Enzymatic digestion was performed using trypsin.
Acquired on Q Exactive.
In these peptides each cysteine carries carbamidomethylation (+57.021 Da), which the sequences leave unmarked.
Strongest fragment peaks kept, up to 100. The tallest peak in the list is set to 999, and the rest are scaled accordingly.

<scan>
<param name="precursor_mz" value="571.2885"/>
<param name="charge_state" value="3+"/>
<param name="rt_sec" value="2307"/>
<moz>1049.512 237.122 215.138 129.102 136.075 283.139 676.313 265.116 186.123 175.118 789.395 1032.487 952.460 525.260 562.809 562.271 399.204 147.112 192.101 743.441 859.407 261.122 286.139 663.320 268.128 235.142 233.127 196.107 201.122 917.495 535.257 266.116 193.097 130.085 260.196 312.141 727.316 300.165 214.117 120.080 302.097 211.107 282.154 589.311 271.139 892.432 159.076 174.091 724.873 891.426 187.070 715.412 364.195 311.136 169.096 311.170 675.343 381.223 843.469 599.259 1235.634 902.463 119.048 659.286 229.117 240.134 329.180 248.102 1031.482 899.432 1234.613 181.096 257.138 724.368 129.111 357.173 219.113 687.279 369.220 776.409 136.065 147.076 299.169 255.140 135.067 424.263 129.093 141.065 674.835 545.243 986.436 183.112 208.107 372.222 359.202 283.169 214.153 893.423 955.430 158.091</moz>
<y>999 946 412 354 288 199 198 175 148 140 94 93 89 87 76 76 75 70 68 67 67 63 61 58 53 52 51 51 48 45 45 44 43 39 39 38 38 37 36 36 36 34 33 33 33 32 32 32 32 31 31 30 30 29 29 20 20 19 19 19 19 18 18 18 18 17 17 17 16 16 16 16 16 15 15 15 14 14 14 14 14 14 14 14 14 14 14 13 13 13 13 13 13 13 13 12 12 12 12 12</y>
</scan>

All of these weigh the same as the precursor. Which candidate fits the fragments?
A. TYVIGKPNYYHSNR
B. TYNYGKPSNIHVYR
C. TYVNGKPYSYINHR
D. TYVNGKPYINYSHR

Best fit: D

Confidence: almost certain, 99%
Assignments: y8 = 1049.512, a2 = 237.122, Imm-Y = 136.075, y5 = 676.313, b2 = 265.116, internal GK = 186.123, y1 = 175.118, y6 = 789.395, y8-NH3 = 1032.487, y7 = 952.460, y8²⁺ = 525.260, y4 = 562.271, y3 = 399.204, internal PY = 261.122, internal PY-CO = 233.127, internal NGK = 300.165, internal VN = 214.117, y9²⁺ = 589.311, internal VNG = 271.139, y5-NH3 = 659.286, y10 = 1234.613, y12²⁺ = 724.368, Imm-R = 129.111, y11²⁺ = 674.835, y4-NH3 = 545.243, y1-NH3 = 158.091